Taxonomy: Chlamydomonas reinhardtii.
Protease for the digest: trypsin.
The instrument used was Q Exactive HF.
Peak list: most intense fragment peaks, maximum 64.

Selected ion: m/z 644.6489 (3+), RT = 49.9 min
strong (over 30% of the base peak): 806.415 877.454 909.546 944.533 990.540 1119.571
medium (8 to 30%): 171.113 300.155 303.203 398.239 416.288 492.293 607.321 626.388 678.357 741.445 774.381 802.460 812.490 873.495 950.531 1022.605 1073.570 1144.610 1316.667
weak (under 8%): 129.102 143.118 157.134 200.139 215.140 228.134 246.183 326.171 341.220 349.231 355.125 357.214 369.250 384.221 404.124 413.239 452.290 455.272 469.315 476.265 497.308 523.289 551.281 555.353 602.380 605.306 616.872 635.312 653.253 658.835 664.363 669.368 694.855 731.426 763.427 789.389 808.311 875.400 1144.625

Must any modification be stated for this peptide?
Yes. To be listed: carbamidomethylation on C5.

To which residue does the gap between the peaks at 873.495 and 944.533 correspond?
It works out to 71.038, which fits alanine (A) (residue mass 71.037).

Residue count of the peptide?
Length: 18 residues.

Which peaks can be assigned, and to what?
602.380 = y4, 731.426 = y5 +E, 802.460 = y6 +A, 873.495 = y7 +A, 944.533 = y8 +A, 1073.570 = y9 +E, 1144.610 = y10 +A, 1316.667 = y12 +GD, 658.835 = y12^2+, 129.102 = y1-H2O, 200.139 = y3-NH3^2+, 357.214 = y5-H2O^2+, 157.134 = a2, 404.124 = int C(+57.02)AGD

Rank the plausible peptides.
ALAEC(+57.02)AGDAEAAAEWLRK
Reliability: 0.99
Runners-up: n/a